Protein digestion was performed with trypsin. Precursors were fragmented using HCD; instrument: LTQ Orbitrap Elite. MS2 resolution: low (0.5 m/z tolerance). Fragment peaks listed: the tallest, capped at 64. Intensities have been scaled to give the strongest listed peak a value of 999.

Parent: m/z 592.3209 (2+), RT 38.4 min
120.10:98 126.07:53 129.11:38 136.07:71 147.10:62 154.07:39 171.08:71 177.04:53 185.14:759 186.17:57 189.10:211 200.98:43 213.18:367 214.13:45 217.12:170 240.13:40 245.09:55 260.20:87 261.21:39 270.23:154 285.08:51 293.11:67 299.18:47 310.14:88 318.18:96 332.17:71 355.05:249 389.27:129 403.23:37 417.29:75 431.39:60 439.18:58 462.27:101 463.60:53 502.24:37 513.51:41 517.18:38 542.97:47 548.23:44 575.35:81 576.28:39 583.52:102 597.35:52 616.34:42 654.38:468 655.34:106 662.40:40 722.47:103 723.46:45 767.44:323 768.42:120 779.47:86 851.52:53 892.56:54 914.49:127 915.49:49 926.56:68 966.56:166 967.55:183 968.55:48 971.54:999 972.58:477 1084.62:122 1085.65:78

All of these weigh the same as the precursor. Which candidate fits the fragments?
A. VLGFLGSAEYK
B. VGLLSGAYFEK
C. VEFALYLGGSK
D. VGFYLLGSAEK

A fits best.

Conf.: 0.99
Matched peaks: 120.10: F immonium, 129.11: y1-H2O, 136.07: Y immonium, 147.10: y1, 185.14: a2, 213.18: b2, 270.23: b3, 293.11: y2-NH3, 299.18: y5 2+, 310.14: y2, 389.27: a4, 417.29: b4, 439.18: y3, 542.97: y10 2+, 583.52: precursor-H2O 2+, 597.35: y5, 654.38: y6, 655.34: y6 13C, 767.44: y7, 768.42: y7 13C, 914.49: y8, 915.49: y8 13C, 971.54: y9, 972.58: y9 13C, 1084.62: y10, 1085.65: y10 13C